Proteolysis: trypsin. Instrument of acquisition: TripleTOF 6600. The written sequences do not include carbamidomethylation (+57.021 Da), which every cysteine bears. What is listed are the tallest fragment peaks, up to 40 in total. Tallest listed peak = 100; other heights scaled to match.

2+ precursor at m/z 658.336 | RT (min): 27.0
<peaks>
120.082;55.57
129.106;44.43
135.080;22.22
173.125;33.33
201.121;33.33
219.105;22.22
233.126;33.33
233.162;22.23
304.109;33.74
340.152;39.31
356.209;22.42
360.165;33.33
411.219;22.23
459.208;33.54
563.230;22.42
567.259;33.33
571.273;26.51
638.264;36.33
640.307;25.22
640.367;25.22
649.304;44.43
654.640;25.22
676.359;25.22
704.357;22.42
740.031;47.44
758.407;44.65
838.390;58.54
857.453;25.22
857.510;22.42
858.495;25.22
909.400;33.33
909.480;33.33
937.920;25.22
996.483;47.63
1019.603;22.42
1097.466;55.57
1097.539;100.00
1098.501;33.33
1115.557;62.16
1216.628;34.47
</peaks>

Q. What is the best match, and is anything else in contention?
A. VTEEVLSFTYK [secure]

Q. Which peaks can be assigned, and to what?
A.
| m/z | ion |
|---|---|
| 120.082 | imm. F |
| 173.125 | a2+ |
| 201.121 | b2+ |
| 411.219 | y3+ |
| 459.208 | b4+ |
| 758.407 | b7+ |
| 857.453 | y7+ |
| 1097.539 | y9-H2O+ |
| 1098.501 | y9-NH3+ |
| 1115.557 | y9+ |
| 1216.628 | y10+ |

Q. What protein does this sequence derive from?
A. Fructose-bisphosphate aldolase (T265_04184, A0A075A0M6), residues 418 to 428 (shared; other genes: 1).

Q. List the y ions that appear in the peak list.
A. y3, y7, y9 and y10.